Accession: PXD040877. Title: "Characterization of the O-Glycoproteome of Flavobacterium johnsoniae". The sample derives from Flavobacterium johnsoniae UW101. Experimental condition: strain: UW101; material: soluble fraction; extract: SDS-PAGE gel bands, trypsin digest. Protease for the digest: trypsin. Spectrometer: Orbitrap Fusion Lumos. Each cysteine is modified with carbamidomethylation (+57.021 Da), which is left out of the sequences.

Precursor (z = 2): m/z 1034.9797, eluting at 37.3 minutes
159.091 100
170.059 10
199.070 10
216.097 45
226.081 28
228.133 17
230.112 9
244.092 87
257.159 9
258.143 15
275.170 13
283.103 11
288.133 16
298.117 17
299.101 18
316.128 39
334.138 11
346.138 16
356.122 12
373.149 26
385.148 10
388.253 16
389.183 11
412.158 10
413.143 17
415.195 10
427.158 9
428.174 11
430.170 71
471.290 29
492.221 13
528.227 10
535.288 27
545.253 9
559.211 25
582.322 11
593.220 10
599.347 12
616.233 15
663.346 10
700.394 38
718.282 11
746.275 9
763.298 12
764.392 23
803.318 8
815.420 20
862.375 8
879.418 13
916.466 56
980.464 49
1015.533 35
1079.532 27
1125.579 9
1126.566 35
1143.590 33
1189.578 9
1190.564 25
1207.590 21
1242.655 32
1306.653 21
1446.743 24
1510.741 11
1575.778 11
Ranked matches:
1) NEWEGFVQVTDTQM(ox)LQK - 0.99
Calculated mass: 2067.9572 Da; Precursor mass error: -5.9 ppm; Share of listed intensity explained: 82%; Bonds covered: 14 of 16; Neutral mass: 2067.945 Da; Residues whose order the peaks leave open: N1-E2, Q16-K17
Peaks accounted for: 275.17 [y2], 388.25 [y3], 535.29 [y4], 663.35 [y5], 764.39 [y6], 879.42 [y7], 980.46 [y8], 1079.53 [y9], 1207.59 [y10], 1306.65 [y11], 1510.74 [y13], 244.09 [b2], 430.17 [b3], 559.21 [b4], 616.23 [b5], 763.30 [b6], 862.38 [b7], 257.16 [y2-H2O], 258.14 [y2-NH3], 471.29 [y4-CH4SO], 599.35 [y5-CH4SO], 700.39 [y6-CH4SO], 815.42 [y7-CH4SO], 916.47 [y8-CH4SO], 1015.53 [y9-CH4SO], 1143.59 [y10-CH4SO], 1189.58 [y10-H2O], 1190.56 [y10-NH3], 1242.66 [y11-CH4SO], 1446.74 [y13-CH4SO], 226.08 [b2-H2O], 412.16 [b3-H2O], 413.14 [b3-NH3], 746.28 [b6-NH3], 216.10 [a2], 228.13 [internal VQ], 230.11 [internal TQ], 288.13 [internal EW-CO], 298.12 [internal EW-H2O], 316.13 [internal EW], 334.14 [internal EGF], 373.15 [internal WEG], 389.18 [internal QM(ox)L], 159.09 [W immonium]